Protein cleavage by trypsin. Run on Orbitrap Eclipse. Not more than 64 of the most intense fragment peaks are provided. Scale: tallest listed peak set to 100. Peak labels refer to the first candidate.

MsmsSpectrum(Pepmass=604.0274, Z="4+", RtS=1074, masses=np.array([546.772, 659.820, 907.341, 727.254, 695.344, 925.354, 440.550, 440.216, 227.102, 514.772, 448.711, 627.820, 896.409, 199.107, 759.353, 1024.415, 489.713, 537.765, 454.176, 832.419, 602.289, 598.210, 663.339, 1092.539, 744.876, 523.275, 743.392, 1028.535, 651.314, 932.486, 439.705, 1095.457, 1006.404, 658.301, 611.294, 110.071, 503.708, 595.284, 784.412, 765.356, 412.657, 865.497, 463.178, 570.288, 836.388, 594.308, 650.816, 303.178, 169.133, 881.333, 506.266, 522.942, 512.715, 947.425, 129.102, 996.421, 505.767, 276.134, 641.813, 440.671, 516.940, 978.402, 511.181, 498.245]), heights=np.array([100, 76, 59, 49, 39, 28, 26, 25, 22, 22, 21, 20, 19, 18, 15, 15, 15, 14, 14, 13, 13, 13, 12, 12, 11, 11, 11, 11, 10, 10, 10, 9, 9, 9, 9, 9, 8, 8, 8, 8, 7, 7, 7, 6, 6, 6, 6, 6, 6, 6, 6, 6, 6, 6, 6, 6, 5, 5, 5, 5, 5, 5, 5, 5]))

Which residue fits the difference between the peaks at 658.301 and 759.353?
It works out to 101.052, which fits threonine (T) (residue mass 101.048).

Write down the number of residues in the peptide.
21 residues.

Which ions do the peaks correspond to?
303.178 y2 +QR, 658.301 y5 +AM(+15.99)H, 759.353 y6 +T, 896.409 y7 +H, 448.711 y7^2, 498.245 y8^2 +V, 1092.539 y9 +P, 546.772 y9^2, 611.294 y10^2 +E, 659.820 y11^2 +P, 440.216 y11^3, 695.344 y12^2 +A, 744.876 y13^2 +V, 598.210 b5, 727.254 b6 +E, 412.657 b7^2 +P, 925.354 b8 +T, 463.178 b8^2, 1024.415 b9 +V, 512.715 b9^2, 1095.457 b10 +A, 523.275 y4-CH4SO, 594.308 y5-CH4SO, 832.419 y7-CH4SO, 439.705 y7-H2O^2, 1028.535 y9-CH4SO, 514.772 y9-CH4SO^2, 537.765 y9-H2O^2, 602.289 y10-H2O^2, 627.820 y11-CH4SO^2, 650.816 y11-H2O^2, 651.314 y11-NH3^2, 663.339 y12-CH4SO^2, 907.341 b8-H2O, 454.176 b8-H2O^2, 1006.404 b9-H2O, 503.708 b9-H2O^2, 996.421 a9, 199.107 internal PT, 227.102 internal EP, 511.181 internal EEHD, 110.071 immonium H, 440.550 y11^3 M+1

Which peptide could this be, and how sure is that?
{"SEEHDEPTVAPEPVHTAM(+15.99)HQR": "99%"}

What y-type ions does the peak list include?
y2, y5, y6, y7, y8, y9, y10, y11, y12 and y13.

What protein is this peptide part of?
Inner membrane complex protein 20 (TGME49_271930, S8EYN9), residues 73 to 93.

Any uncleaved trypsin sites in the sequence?
Zero.

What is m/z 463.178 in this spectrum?
The peak at m/z 463.178 is b8^2: the first 8 residues (SEEHDEPT), charge 2+.